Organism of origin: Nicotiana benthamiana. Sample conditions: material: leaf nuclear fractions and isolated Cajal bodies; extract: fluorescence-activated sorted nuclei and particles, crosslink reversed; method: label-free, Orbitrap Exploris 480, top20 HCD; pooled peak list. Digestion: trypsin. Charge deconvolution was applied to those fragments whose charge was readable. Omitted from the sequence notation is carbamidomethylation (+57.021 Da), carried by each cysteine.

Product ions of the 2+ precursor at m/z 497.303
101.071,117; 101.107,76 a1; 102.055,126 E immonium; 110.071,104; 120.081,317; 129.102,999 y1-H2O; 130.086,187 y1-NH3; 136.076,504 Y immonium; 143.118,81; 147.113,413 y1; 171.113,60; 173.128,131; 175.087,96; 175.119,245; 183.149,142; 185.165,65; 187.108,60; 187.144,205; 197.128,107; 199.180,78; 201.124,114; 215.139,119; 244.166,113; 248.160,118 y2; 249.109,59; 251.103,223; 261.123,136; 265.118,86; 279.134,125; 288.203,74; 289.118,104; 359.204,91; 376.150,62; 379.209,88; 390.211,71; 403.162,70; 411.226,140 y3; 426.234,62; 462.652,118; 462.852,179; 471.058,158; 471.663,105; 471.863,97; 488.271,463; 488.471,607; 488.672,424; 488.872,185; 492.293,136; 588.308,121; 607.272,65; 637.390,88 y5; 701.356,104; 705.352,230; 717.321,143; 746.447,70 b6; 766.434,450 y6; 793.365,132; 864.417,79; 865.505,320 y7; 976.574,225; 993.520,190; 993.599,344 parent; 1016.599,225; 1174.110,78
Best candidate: KVELLYTK (prob. 99%)
PTMs: none | Elemental formula: C47H80N10O13 | Theoretical neutral mass: 992.5906 Da | Explained intensity: 34% | Bonds covered: 6 of 7 | Neutral mass: 992.591 Da